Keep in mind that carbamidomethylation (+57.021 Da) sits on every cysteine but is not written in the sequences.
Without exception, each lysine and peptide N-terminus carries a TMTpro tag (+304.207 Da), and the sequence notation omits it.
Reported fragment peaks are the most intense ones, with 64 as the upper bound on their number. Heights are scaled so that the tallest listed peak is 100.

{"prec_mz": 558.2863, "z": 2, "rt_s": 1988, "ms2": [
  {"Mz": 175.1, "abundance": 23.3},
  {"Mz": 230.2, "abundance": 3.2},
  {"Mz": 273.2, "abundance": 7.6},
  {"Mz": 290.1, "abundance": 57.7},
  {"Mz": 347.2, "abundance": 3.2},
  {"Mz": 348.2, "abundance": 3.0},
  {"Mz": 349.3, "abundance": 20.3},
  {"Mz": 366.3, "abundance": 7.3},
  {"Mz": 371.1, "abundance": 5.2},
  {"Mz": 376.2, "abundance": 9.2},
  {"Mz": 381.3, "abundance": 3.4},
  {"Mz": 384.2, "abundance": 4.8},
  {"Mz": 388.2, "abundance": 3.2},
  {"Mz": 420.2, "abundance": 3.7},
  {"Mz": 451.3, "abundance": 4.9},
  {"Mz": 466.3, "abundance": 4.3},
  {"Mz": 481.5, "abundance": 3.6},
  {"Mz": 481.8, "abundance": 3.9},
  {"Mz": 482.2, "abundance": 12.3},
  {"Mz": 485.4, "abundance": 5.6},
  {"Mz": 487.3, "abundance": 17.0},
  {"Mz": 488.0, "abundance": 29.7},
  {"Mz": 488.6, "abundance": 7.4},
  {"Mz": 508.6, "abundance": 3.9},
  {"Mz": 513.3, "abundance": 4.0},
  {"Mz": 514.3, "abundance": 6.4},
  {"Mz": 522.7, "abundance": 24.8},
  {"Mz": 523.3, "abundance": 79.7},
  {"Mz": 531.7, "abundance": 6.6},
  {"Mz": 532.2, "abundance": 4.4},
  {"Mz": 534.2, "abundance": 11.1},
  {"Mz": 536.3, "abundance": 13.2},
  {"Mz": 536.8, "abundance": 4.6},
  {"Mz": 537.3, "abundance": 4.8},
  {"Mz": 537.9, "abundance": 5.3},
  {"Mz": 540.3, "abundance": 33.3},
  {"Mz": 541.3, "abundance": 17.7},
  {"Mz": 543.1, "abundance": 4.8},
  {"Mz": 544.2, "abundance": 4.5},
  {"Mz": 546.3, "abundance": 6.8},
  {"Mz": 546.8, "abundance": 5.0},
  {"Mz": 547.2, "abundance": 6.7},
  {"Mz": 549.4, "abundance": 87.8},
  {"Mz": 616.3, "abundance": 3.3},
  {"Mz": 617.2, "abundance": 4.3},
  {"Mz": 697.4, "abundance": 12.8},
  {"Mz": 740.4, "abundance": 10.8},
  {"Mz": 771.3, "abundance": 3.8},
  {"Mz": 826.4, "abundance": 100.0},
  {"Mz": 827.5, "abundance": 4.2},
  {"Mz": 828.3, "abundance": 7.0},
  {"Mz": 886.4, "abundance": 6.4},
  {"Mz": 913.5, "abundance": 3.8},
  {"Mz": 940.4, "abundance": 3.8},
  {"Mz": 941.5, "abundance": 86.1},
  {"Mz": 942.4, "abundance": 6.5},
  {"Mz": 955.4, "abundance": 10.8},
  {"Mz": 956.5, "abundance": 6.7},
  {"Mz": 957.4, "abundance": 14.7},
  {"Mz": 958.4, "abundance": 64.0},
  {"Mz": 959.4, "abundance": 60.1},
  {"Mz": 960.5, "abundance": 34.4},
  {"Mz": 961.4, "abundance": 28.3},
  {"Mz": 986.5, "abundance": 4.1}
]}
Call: AGTYEDR (90%)
Share of listed intensity explained: 40% | Protein: Rho termination factor N-terminal domain-containing protein (KY5_7840c, A0A291QMS4) | Position in protein: 68-74 | Organism: Streptomyces formicae | Measured neutral mass: 1114.558 Da
Peaks accounted for: 826.4 = b5, 549.4 = precursor-H2O 2+, 941.5 = b6, 290.1 = y2, 175.1 = y1, 697.4 = b4, 534.2 = b3, 740.4 = y6, 376.2 = b1, 273.2 = y2-NH3, 942.4 = b6 13C, 827.5 = b5 13C

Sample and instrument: The sample comes from Streptomyces formicae. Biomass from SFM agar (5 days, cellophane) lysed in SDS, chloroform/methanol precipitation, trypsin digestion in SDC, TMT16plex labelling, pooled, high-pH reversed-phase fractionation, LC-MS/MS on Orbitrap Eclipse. The sample: material: whole-cell biomass; medium: SFM agar; time: 5 days growth. The digest was prepared with trypsin. The peptide ions were fragmented by CID; the mass spectrometer was Orbitrap Eclipse. MS2 resolution: low (0.5 m/z tolerance).